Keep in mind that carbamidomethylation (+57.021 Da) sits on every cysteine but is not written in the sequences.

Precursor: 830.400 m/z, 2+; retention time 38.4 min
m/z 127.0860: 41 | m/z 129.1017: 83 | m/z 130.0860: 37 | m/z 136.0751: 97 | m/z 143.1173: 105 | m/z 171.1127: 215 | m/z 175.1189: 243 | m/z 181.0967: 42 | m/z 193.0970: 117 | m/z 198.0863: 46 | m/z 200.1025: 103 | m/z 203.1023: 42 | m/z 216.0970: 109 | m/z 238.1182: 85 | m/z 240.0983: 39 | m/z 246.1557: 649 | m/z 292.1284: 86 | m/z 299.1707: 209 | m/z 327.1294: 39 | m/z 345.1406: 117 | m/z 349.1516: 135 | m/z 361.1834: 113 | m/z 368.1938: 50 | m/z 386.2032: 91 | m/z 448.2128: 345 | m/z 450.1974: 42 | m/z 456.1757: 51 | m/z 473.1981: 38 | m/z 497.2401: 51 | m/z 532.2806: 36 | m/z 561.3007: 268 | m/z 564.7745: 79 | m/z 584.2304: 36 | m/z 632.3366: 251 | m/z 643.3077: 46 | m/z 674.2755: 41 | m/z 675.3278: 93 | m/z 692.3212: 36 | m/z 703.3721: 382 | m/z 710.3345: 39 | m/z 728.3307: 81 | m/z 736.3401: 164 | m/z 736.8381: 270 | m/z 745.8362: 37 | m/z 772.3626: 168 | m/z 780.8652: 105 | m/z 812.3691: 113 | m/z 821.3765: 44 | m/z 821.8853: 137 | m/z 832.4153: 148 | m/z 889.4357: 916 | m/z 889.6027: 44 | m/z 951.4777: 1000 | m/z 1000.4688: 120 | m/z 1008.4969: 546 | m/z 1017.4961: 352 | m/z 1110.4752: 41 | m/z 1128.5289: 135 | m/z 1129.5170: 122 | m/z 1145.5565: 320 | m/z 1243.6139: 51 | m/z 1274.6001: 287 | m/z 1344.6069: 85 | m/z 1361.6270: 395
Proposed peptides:
- VAQSEQQGEAALSDAR - 99%
Mods: none
Chemical formula: C66H110N22O28
Intensity explained: 66%
Bond coverage: 15 of 15
Observed mass: 1658.785 Da
Cleavage: one end was not made by the enzyme
Order not fixed by the main ion series: none
Matched peaks:
m/z 127.0860: 41 = unassigned | m/z 129.1017: 83 = unassigned | m/z 130.0860: 37 = unassigned | m/z 136.0751: 97 = unassigned | m/z 143.1173: 105 = a2 | m/z 171.1127: 215 = b2 | m/z 175.1189: 243 = y1 | m/z 181.0967: 42 = unassigned | m/z 193.0970: 117 = unassigned | m/z 198.0863: 46 = int(QS-H2O) | m/z 200.1025: 103 = int(AQ) | m/z 203.1023: 42 = unassigned | m/z 216.0970: 109 = int(QS) | m/z 238.1182: 85 = unassigned | m/z 240.0983: 39 = unassigned | m/z 246.1557: 649 = y2 | m/z 292.1284: 86 = unassigned | m/z 299.1707: 209 = b3 | m/z 327.1294: 39 = int(QSE-H2O) | m/z 345.1406: 117 = int(QSE) | m/z 349.1516: 135 = unassigned | m/z 361.1834: 113 = y3 | m/z 368.1938: 50 = b4-H2O | m/z 386.2032: 91 = b4 | m/z 448.2128: 345 = y4 | m/z 450.1974: 42 = unassigned | m/z 456.1757: 51 = unassigned | m/z 473.1981: 38 = int(QSEQ) | m/z 497.2401: 51 = b5-H2O | m/z 532.2806: 36 = unassigned | m/z 561.3007: 268 = y5 | m/z 564.7745: 79 = unassigned | m/z 584.2304: 36 = unassigned | m/z 632.3366: 251 = y6 | m/z 643.3077: 46 = b6 | m/z 674.2755: 41 = unassigned | m/z 675.3278: 93 = unassigned | m/z 692.3212: 36 = unassigned | m/z 703.3721: 382 = y7 | m/z 710.3345: 39 = unassigned | m/z 728.3307: 81 = unassigned | m/z 736.3401: 164 = y14-H2O^2+ | m/z 736.8381: 270 = y14-NH3^2+ | m/z 745.8362: 37 = unassigned | m/z 772.3626: 168 = unassigned | m/z 780.8652: 105 = y15^2+ | m/z 812.3691: 113 = unassigned | m/z 821.3765: 44 = unassigned | m/z 821.8853: 137 = precursor-NH3^2+ | m/z 832.4153: 148 = y8 | m/z 889.4357: 916 = y9 | m/z 889.6027: 44 = unassigned | m/z 951.4777: 1000 = unassigned | m/z 1000.4688: 120 = y10-NH3 | m/z 1008.4969: 546 = unassigned | m/z 1017.4961: 352 = y10 | m/z 1110.4752: 41 = unassigned | m/z 1128.5289: 135 = y11-NH3 | m/z 1129.5170: 122 = unassigned | m/z 1145.5565: 320 = y11 | m/z 1243.6139: 51 = unassigned | m/z 1274.6001: 287 = y12 | m/z 1344.6069: 85 = y13-NH3 | m/z 1361.6270: 395 = y13

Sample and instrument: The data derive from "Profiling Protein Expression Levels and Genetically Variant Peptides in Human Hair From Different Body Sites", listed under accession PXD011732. Species: Homo sapiens. Hair shafts from four body sites of subjects were analysed by label-free shotgun proteomics to test whether protein profiles and genetically variant peptides depend on anatomic site. The aim is forensic identification of individuals and of the site of origin of hair. Proteins were proteolysed with trypsin. Fragmentation was carried out by HCD, with Q Exactive as the instrument.